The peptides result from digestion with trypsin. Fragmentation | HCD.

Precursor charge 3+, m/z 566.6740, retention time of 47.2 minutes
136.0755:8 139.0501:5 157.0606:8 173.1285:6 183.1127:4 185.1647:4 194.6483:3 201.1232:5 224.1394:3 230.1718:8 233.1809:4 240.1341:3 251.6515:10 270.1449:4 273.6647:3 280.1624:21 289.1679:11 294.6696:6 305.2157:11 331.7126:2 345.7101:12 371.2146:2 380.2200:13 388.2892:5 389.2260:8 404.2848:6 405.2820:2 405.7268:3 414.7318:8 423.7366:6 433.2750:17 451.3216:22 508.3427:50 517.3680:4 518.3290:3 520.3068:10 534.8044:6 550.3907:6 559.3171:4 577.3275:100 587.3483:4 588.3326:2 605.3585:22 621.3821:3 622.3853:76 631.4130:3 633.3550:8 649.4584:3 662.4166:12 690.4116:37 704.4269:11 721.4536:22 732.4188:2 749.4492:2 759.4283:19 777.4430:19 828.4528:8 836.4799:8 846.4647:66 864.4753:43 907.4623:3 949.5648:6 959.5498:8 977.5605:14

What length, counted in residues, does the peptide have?
A total of 11 residues.

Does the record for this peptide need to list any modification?
Yes, the peptide is modified: a TMTpro tag on the N-terminus and a TMTpro tag on K11.

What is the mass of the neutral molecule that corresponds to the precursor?
The expression (m/z − 1.00728) × 3 evaluates to 1697.000 Da.

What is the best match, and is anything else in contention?
[TMTpro]-QSGLSSLVNGK[TMTpro]
Probability: 99%
Also possible: -

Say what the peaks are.
mz,ion
173.1285,LS-CO internal
183.1127,LS-H2O internal
201.1232,LS internal
305.2157,whole tag
405.2820,a_1
433.2750,b_1
451.3216,y_1
508.3427,y_2
520.3068,b_2
559.3171,b_3-H2O
577.3275,b_3
605.3585,y_3-NH3
622.3853,y_3
662.4166,a_4
690.4116,b_4
704.4269,y_4-NH3
721.4536,y_4
749.4492,a_5
759.4283,b_5-H2O
777.4430,b_5
836.4799,a_6
846.4647,b_6-H2O
864.4753,b_6
949.5648,a_7
959.5498,b_7-H2O
977.5605,b_7

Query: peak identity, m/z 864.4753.
Peak at m/z 864.4753, assigned b_6: the first 6 residues (QSGLSS), charge 1+.